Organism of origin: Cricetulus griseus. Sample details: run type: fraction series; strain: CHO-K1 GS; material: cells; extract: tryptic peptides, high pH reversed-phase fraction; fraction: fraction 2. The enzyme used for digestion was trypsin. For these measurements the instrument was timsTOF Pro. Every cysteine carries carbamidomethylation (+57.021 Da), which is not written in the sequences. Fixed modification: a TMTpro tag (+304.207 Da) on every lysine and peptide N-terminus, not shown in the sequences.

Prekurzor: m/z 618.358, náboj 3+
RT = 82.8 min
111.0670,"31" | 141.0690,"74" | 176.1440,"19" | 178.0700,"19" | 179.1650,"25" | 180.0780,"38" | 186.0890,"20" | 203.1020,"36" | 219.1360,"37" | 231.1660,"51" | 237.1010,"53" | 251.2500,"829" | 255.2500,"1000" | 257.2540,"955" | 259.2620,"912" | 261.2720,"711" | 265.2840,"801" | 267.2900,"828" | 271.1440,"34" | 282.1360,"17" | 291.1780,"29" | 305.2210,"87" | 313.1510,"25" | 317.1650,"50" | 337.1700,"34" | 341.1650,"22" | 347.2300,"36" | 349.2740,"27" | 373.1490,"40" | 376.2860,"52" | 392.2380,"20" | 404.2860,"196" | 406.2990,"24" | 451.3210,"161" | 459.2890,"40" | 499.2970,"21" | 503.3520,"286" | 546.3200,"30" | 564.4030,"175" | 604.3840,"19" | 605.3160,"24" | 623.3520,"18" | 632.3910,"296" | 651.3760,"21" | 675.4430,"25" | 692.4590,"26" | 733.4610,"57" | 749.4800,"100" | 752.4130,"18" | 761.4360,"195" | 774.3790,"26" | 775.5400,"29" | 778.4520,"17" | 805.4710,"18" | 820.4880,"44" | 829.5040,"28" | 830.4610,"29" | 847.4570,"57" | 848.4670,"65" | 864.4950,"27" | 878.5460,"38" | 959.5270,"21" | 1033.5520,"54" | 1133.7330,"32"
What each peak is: 451.3210: y1 +K; 564.4030: y2 +L; 692.4590: y3 +Q; 749.4800: y4 +G; 404.2860: b1 +V; 503.3520: b2 +V; 632.3910: b3 +E; 761.4360: b4 +E; 848.4670: b5 +S; 1033.5520: b7 +QG; 675.4430: y3-NH3; 830.4610: b5-H2O; 376.2860: a1
Assignment: VVEESQGAGQLK 99%
PTMs: only the fixed ones | Monoisotopic mass: 1852.0551 Da | Order not fixed by the main ion series: Q6-G7